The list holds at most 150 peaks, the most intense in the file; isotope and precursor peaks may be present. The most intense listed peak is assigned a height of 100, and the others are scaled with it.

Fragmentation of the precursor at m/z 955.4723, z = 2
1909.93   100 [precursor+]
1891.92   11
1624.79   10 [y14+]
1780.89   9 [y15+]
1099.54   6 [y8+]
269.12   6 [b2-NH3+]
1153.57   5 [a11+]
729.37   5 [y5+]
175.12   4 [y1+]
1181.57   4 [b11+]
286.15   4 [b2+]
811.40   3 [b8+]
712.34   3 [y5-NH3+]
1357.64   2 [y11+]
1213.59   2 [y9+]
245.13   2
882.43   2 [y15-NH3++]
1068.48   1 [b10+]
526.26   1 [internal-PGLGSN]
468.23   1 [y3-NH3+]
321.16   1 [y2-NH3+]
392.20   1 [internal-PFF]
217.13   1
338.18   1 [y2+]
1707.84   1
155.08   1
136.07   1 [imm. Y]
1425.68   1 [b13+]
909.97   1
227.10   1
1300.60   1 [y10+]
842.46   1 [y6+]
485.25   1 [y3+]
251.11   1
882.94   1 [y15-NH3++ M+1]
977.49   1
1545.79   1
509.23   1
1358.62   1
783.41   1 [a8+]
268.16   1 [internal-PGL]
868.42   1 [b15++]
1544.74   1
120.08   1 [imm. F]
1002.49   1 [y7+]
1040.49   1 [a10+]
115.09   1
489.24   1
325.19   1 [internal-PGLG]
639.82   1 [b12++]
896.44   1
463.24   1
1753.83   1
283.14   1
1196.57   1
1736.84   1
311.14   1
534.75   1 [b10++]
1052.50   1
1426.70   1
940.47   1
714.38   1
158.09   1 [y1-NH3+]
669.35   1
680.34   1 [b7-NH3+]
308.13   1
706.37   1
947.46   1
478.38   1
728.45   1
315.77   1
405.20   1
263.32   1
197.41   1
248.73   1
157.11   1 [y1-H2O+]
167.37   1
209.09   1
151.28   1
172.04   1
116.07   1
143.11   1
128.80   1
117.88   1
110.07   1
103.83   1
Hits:
* ERPGLGSNPC[Carbamidomethyl]IPFFYR, secure
Modifications: carbamidomethylation on C10
Formula: C87H128N24O23S
Theoretical neutral mass: 1908.9305 Da
Mass error: -0.2 ppm
Matched intensity: 85%
Bonds covered: 13 of 15
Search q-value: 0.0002
Neutral mass: 1908.930 Da
Residues the ladder does not order: P3-L5

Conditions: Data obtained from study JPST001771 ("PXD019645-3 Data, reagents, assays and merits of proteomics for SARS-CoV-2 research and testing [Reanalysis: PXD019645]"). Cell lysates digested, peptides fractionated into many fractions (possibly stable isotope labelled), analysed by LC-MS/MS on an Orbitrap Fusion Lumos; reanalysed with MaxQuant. The sample: material: cells. Proteolysis was carried out with trypsin. Measured on Orbitrap Fusion Lumos.